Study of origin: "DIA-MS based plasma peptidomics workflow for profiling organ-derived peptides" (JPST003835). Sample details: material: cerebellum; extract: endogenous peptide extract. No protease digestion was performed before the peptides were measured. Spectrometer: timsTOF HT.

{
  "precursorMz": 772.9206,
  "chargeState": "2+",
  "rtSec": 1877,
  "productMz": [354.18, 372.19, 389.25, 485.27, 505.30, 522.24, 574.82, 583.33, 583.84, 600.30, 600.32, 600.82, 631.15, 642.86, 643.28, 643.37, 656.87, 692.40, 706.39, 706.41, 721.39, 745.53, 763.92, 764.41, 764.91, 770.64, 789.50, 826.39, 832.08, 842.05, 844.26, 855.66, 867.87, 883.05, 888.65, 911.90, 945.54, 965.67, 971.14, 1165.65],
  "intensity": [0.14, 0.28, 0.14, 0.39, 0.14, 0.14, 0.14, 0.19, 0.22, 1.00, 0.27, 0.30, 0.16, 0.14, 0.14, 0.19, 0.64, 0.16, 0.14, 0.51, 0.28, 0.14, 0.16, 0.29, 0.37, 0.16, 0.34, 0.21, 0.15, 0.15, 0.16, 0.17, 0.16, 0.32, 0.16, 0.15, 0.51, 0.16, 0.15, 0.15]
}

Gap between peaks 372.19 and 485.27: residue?
They sit 113.08 apart, and that matches leucine or isoleucine (L/I) (residue mass 113.08).

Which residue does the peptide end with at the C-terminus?
D (aspartate).

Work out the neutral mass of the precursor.
With 1.00728 as the proton mass, (m/z − 1.00728) × 2 = 1543.827 Da.

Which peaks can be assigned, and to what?
354.18 b3-H2O; 372.19 b3; 485.27 b4; 574.82 b10-NH3++; 583.33 b10++; 583.84 b10++ isotope; 600.30 b5; 656.87 b11++; 706.41 b12++; 763.92 parent-H2O++; 764.41 parent-NH3++; 764.91 parent-NH3++ isotope; 945.54 y8; 1165.65 b10

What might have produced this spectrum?
NKELDPVQKLFVD [0.99]

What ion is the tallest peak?
m/z 600.30 is assigned as b5, that is, the first 5 residues (NKELD), charge 1+.

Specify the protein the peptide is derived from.
ATP synthase peripheral stalk subunit F6, mitochondrial (Atp5pf, P97450), residues 33 to 45 (other genes whose proteins hold it: 1).

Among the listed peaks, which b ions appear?
b3, b4, b5, b10, b11 and b12.